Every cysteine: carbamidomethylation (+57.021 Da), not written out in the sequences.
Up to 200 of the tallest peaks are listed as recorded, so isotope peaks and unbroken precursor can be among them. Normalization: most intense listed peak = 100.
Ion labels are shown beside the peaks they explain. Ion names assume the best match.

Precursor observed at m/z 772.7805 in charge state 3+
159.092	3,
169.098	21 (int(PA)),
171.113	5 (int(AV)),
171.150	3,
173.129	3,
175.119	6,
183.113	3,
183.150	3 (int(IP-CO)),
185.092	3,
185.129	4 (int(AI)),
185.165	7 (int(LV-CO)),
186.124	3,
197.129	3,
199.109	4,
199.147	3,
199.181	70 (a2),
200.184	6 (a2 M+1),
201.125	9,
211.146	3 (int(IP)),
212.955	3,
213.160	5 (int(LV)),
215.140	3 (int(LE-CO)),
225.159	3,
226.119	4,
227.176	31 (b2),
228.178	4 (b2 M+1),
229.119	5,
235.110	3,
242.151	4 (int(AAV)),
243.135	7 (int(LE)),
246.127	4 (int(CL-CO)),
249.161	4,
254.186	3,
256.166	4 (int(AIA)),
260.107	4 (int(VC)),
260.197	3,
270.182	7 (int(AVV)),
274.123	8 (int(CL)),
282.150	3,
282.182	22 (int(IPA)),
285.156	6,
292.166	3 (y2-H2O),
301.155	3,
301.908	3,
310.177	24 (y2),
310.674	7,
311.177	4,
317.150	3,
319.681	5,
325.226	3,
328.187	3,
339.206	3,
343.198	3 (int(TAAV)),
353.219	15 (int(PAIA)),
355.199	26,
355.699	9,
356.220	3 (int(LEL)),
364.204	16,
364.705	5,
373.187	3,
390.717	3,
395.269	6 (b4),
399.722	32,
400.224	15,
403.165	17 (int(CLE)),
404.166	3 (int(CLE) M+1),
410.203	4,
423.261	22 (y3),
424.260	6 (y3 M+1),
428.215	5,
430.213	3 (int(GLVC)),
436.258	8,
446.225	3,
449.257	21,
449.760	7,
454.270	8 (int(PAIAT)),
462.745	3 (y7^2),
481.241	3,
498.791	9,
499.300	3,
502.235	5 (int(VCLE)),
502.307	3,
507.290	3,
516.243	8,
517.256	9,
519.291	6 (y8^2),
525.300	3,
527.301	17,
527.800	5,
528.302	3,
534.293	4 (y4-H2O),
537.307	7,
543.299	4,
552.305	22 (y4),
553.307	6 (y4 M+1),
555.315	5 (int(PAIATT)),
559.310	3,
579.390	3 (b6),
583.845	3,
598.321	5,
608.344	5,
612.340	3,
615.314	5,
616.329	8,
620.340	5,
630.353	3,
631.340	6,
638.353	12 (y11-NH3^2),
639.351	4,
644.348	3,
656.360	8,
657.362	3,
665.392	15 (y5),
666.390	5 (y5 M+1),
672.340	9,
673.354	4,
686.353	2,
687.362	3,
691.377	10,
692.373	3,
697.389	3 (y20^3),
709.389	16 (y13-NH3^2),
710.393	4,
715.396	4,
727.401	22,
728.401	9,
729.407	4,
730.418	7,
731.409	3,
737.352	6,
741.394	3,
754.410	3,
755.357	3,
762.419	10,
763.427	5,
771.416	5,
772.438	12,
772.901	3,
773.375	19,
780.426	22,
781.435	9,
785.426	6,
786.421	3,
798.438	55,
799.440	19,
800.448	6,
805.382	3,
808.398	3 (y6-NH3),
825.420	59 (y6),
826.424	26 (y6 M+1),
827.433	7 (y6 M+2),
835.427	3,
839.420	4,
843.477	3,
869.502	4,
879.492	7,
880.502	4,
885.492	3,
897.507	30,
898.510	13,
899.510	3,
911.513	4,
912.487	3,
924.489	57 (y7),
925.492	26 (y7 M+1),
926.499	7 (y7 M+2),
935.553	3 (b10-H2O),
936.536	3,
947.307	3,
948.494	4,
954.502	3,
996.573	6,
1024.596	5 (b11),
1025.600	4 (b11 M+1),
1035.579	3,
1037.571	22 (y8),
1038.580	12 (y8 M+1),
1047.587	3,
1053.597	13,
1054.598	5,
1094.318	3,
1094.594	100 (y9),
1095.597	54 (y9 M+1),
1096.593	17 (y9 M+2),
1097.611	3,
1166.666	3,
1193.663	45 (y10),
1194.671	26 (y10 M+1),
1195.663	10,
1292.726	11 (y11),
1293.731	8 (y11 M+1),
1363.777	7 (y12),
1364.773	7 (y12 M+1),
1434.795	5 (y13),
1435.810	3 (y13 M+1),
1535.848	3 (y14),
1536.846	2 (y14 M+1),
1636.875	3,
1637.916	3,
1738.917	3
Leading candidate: IIPAIATTTAAVVGLVCLELYK
Confidence in the match: 0.99
Runners-up: none close
Chemical formula: C107H182N24O30S; Monoisotopic mass: 2315.3174 Da; Precursor mass error: +1.0 ppm; Explained intensity: 53%; Bonds covered: 16 of 21; From protein: Ubiquitin-like modifier-activating enzyme 1 (UBA1, P22314); Location: 890-911; Species: Homo sapiens

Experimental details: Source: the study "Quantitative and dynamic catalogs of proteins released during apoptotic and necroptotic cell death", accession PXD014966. Sample origin: Homo sapiens. Sample conditions: time: 1 h; method: label-free. Protein cleavage by trypsin. Fragmented using HCD.